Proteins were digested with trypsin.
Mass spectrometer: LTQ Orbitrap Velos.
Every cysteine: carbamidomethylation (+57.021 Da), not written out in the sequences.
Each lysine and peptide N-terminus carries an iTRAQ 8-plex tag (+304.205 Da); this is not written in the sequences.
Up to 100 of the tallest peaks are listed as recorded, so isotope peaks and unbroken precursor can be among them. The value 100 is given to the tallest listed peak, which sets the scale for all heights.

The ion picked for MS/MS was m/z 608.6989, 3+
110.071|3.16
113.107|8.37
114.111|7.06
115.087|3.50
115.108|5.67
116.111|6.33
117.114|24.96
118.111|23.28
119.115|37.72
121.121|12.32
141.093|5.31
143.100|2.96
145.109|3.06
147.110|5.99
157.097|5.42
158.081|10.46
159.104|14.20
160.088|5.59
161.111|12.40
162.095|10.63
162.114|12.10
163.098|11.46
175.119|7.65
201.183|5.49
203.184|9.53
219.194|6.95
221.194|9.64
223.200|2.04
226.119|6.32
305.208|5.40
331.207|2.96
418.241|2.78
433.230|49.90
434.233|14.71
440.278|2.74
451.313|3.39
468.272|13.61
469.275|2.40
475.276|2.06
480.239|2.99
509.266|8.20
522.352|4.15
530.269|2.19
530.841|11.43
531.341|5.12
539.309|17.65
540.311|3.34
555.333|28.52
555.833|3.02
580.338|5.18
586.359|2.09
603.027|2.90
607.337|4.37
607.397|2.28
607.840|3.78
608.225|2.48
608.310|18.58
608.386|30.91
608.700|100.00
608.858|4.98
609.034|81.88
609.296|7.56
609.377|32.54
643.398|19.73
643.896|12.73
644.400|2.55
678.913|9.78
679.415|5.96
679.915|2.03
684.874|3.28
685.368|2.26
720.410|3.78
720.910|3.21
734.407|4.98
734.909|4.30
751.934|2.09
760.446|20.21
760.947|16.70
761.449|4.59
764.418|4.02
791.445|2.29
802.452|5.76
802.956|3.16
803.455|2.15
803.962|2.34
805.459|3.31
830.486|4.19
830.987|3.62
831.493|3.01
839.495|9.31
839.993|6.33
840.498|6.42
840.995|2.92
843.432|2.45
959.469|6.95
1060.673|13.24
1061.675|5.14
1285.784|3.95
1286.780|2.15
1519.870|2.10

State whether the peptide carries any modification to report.
No modifications to list.

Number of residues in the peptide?
11 residues.

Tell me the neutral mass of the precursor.
1823.075 Da, the result of (m/z minus 1.00728) times 3.

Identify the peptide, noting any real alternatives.
YAPQPLKTAAR (prob. 0.99)

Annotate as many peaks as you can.
ion	m/z
tag reporter	113.107
tag reporter	114.111
tag reporter	115.108
tag reporter	116.111
tag reporter	117.114
tag reporter	118.111
tag reporter	119.115
tag reporter	121.121
y1	175.119
y4	418.241
a1	440.278
b1	468.272
b1 isotope	469.275
y7++	530.841
y7++ isotope	531.341
b2	539.309
b2 isotope	540.311
y8-NH3++	586.359
prec-NH3+++	603.027
prec+++	608.700
prec+++ isotope	609.034
y9++	643.398
y9++ isotope	643.896
y9++ 2nd isotope	644.400
y10++	678.913
y10++ isotope	679.415
y10++ 2nd isotope	679.915
b4	764.418
y7	1060.673
y7 isotope	1061.675
y9	1285.784
y9 isotope	1286.780

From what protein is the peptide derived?
Transmembrane protein (PTTT1_LOCUS33271, A0A8J9SB09), residues 230 to 240.

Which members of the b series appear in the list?
b1, b2 and b4.

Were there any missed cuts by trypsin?
Total missed: 1 (after K7).

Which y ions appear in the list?
y1, y4, y7, y9 and y10.